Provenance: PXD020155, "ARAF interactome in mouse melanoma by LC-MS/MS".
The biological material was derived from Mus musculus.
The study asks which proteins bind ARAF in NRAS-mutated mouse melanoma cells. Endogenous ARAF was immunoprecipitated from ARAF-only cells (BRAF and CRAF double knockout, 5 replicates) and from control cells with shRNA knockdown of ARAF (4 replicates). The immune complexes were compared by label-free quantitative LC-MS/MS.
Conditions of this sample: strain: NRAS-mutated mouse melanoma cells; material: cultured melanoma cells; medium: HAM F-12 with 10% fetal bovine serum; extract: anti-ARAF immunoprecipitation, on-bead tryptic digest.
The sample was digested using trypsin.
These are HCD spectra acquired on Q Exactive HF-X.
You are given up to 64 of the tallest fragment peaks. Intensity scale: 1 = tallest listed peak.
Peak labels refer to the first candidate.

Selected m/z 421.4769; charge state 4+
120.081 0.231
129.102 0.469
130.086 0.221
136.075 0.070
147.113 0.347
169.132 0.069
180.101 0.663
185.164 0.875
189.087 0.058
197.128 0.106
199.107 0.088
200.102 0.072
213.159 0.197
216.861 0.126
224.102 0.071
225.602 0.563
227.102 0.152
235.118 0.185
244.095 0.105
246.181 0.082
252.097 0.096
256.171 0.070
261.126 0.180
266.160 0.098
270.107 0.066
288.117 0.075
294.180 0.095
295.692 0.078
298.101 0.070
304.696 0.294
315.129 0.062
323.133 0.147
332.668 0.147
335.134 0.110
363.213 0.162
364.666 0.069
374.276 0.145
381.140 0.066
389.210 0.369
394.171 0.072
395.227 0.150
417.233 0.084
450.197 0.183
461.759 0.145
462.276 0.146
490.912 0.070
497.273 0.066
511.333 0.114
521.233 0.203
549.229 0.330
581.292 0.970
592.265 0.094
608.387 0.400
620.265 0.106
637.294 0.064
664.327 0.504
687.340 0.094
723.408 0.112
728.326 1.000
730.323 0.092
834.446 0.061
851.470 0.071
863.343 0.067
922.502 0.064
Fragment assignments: y1 147.11 | y2 246.18 | y3 374.28 | y4 511.33 | y4^2 256.17 | y5 608.39 | y5^2 304.70 | y6 723.41 | y7 851.47 | y8 922.50 | y8^2 461.76 | y9^2 497.27 | y13^2 687.34 | y14^3 490.91 | b2 213.16 | y1-H2O 129.10 | y1-NH3 130.09 | y7-NH3 834.45 | y7-H2O^2 417.23 | a2 185.16 | int(N(-nh3)GP) 252.10 | int(AQD) 315.13 | int(N(-nh3)GPA) 323.13 | int(PHK) 363.21 | int(PEN(-nh3)G) 381.14 | int(PEN(-nh3)GPA) 549.23
Best match: VIPEN(-nh3)GPAAQDPHKVK, fair, 70%; or something else, speculative, 30%
Precursor neutral mass: 1681.878 Da